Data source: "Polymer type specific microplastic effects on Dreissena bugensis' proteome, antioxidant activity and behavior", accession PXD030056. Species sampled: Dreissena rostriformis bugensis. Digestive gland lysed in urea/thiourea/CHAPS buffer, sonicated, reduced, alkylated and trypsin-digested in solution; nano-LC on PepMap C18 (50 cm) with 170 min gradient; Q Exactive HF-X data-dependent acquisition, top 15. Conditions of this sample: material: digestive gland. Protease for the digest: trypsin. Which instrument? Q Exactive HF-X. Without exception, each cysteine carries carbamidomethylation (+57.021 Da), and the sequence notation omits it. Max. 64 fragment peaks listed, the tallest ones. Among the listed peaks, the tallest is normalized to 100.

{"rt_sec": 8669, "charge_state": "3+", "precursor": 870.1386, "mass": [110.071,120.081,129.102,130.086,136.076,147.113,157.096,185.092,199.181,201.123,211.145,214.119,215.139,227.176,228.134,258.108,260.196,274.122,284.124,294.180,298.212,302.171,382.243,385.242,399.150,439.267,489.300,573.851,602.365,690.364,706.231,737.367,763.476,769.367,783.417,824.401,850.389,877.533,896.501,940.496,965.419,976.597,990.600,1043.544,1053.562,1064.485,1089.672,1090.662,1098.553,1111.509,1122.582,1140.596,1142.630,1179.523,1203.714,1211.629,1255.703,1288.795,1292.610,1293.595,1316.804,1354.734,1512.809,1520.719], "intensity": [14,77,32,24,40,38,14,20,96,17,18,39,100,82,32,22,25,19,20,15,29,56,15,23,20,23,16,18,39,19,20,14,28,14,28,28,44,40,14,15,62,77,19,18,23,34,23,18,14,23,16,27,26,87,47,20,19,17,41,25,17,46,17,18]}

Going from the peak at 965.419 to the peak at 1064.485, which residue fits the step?
Here the gap is 99.066, a match for valine (V) with its residue mass of 99.068.

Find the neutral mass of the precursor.
By the relation M = (m/z − 1.00728) × 3, M is 2607.394 Da.

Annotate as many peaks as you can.
147.113 is y1 | 260.196 is y2 | 302.171 is y5++ | 690.364 is y6 | 850.389 is y7 | 965.419 is y8 | 1064.485 is y9 | 1179.523 is y10 | 1292.610 is y11 | 214.119 is b2 | 877.533 is b8 | 439.267 is b8++ | 976.597 is b9 | 1089.672 is b10 | 573.851 is b11++ | 1203.714 is b12 | 602.365 is b12++ | 1316.804 is b13 | 129.102 is y1-H2O | 130.086 is y1-NH3 | 1140.596 is y21-H2O++ | 228.134 is internal-IGG

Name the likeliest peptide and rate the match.
1) VNPSRLPIVIGGLLDVDCSEDVIK, probability 99%

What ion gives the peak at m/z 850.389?
The peak at m/z 850.389 comes from y7, that is, the last 7 residues (CSEDVIK), charge 1+.

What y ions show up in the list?
y1, y2, y5, y6, y7, y8, y9, y10 and y11.

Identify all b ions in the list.
b2, b8, b9, b10, b11, b12 and b13.

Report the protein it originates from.
Clathrin heavy chain (DPMN_010657, A0A9D4N2J7, Dreissena polymorpha), residues 109 to 132.